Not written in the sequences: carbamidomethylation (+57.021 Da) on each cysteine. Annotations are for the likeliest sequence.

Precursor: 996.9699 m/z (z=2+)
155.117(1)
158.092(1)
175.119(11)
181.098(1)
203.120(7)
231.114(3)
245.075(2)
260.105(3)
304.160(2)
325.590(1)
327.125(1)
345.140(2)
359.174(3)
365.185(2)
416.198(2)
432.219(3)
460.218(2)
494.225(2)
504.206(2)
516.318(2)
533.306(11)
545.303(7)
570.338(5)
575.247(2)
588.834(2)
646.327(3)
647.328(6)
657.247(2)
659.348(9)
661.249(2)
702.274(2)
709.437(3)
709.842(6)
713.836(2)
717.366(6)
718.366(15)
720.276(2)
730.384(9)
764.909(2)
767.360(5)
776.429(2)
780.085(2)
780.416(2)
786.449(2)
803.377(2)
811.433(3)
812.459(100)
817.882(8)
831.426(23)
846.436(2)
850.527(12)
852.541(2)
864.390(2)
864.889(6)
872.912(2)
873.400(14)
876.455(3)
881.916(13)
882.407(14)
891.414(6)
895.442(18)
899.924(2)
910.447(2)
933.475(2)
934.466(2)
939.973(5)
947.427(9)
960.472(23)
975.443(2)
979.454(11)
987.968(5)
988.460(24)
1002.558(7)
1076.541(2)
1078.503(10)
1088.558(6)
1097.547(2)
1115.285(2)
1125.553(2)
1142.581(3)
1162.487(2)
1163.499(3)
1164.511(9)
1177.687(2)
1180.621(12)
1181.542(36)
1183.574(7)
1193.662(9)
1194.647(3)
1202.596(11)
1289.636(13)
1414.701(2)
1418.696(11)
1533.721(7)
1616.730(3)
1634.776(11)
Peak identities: y1 175.119 | y2 304.160 | y3 432.219 | y4 545.303 | y5 659.348 | y6 730.384 | y7 831.426 | y8 960.472 | y9 1088.558 | y10 1202.596 | y11 1289.636 | y12 1418.696 | y12^2+ 709.842 | y13 1533.721 | y13^2+ 767.360 | y14 1634.776 | y14^2+ 817.882 | y15^2+ 881.916 | y16^2+ 947.427 | b2 231.114 | b3 359.174 | b4 460.218 | b5 575.247 | b10 1162.487 | y1-NH3 158.092 | y14-H2O 1616.730 | y15-H2O^2+ 872.912 | y15-NH3^2+ 873.400 | a2 203.120 | prec-H2O^2+ 987.968 | prec-NH3^2+ 988.460 | QTD internal 345.140 | b10 iso1 1163.499
Proposed peptides:
1. VMQTDESNKETANLQER	0.99
Chemical formula: C79H133N25O33S
Monoisotopic mass: 1991.9218 Da
Matched intensity: 40%
Backbone bonds with an ion: 16 of 16
Protein's organism: Homo sapiens
Order not fixed by the main ion series: none

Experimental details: Species sampled: Homo sapiens. The sample was digested using trypsin. Fragmentation was done with HCD.